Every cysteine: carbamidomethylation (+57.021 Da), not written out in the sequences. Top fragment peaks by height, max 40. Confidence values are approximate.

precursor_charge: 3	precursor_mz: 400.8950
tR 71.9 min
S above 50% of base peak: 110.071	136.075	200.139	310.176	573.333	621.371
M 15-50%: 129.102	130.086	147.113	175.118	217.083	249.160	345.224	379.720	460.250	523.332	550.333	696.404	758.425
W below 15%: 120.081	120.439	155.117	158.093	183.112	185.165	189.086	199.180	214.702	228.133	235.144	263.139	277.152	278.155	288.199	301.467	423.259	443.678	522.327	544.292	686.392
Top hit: LSELHAYVLR - secure
Elemental formula: C55H89N15O15
Precursor error: -2.6 ppm
Share of listed intensity explained: 37%
Cleavages seen: 6 of 9
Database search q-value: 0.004
Neutral mass: 1199.663 Da
Matched peaks: {"110.071": "immonium H", "136.075": "immonium Y", "158.093": "y1-NH3", "175.118": "y1", "183.112": "b2-H2O", "288.199": "y2", "379.720": "y6++", "544.292": "y9++", "550.333": "y4", "621.371": "y5", "758.425": "y6"}

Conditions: The origin of the sample is Sus scrofa domesticus. The digesting enzyme was trypsin. Acquisition details: instrument Q Exactive HF, fragmentation HCD.